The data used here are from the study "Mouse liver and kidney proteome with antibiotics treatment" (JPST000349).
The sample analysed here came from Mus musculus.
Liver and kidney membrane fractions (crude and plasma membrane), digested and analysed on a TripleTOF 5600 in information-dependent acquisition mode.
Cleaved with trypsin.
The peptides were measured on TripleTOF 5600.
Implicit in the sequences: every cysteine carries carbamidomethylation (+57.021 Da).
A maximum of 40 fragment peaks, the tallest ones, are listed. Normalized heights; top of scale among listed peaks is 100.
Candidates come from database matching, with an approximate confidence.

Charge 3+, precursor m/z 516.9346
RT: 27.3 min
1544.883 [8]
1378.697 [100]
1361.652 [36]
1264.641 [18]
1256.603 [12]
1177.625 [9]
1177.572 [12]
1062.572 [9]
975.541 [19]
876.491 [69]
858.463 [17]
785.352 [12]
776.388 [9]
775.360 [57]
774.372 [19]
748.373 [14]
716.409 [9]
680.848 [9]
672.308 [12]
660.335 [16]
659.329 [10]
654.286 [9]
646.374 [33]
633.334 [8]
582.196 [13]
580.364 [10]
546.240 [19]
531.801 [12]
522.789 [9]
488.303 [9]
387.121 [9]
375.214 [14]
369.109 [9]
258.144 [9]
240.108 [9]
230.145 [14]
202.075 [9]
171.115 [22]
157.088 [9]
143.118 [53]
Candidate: GLNSDSVTEETLRK [firm]
PTMs: none
Theoretical neutral mass: 1547.7791 Da
Intensity explained: 53%
Bond coverage: 7 of 13
Protein match: Carbamoyl-phosphate synthase [ammonia], mitochondrial (Cps1, Q8C196)
Residues: 893-906
Neutral mass: 1547.782 Da
Residues whose order the peaks leave open: G1-L2, E9-K14
What each peak is:
ion	m/z
a2	143.118
b2	171.115
y9-H2O++	522.789
y9++	531.801
y12-H2O++	680.848
b8	774.372
y7-H2O	858.463
y7	876.491
y8	975.541
y9	1062.572
y10	1177.625
y11	1264.641
y12-NH3	1361.652
y12	1378.697